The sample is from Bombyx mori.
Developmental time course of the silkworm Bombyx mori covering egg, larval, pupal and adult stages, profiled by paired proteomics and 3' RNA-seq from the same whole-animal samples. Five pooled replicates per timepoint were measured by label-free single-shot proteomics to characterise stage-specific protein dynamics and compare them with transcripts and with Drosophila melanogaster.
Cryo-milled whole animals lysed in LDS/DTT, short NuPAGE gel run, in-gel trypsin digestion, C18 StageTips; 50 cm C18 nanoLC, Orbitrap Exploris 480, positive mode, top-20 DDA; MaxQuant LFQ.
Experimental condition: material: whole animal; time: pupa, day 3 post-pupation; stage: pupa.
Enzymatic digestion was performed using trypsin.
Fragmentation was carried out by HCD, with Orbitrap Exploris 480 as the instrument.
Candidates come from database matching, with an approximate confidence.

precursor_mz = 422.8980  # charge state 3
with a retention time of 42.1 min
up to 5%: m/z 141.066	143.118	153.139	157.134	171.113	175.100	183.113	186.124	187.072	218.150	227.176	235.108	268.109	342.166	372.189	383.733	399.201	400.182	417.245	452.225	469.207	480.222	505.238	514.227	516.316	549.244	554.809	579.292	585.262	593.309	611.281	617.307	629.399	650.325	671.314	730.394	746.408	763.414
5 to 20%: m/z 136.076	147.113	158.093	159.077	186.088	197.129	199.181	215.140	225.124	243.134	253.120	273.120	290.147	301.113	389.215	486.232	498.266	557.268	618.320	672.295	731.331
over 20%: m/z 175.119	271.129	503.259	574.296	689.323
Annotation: 147.113 y_1 +K, 218.150 y_2 +A, 417.245 y_4 +AQ, 516.316 y_5 +V, 629.399 y_6 +L, 383.733 y_7 2+ +H, 498.266 y_10 2+ +GGD, 554.809 y_11 2+ +L, 159.077 b_2 +SA, 141.066 b_2-H2O
Candidate: SALGGDHLVAQAK, probability 0.90
Mods: none
Calculated monoisotopic mass: 1265.6728 Da
Cleavages seen: 8 of 12
Protein's organism: Bombyx mori
Neutral mass: 1265.672 Da
Residues whose order the peaks leave open: S1-A2, G4-D6, A10-Q11